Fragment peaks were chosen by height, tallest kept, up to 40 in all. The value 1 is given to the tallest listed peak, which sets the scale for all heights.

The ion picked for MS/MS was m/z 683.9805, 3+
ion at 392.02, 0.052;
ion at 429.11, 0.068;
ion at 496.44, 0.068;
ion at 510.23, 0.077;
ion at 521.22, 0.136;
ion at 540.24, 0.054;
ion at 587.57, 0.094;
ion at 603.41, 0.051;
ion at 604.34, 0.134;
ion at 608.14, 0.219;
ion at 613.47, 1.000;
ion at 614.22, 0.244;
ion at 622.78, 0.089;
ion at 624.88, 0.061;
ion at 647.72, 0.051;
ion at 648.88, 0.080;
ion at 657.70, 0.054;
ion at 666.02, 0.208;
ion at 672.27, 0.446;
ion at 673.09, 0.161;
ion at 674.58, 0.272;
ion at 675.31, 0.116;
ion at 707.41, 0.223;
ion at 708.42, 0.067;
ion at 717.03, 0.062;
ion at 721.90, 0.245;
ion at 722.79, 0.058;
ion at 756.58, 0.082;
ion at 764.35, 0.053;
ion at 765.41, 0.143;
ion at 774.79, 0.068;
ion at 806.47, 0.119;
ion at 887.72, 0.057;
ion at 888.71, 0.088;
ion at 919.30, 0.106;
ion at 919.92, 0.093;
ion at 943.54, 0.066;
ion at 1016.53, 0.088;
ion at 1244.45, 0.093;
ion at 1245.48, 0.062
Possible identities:
1. VGAPEDDC(+57.02)DITAVVSESSAK 90%
Modifications: carbamidomethylation on C8
Calculated mass: 2048.9208 Da
Error: -0.6 ppm
Matched intensity: 59%
Backbone bonds with an ion: 6 of 19
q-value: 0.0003
Order not shown by the fragments: V1-T11, S17-K20
Peak identities: y4 (392.02), y5 (521.22), b11++ (587.57), y6 (608.14), b12-H2O++ (613.47), b12++ (622.78), b13++ (672.27), y13-NH3++ or y13-H2O++ (675.31), y7 (707.41), y7 13C (708.42), b14++ (721.90), b15-H2O++ (756.58), b15++ (765.41), y8 (806.47), b19-H2O++ (943.54), b12 (1244.45), b12 13C (1245.48)

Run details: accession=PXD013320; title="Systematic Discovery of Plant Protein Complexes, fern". Taxonomy: Ceratopteris richardii. Recorded for this sample: run type: fraction series; material: frond extract; extract: native extract, size exclusion chromatography. The digesting enzyme was trypsin. Instrument = Orbitrap Fusion. Fragment tolerance: 0.5 m/z.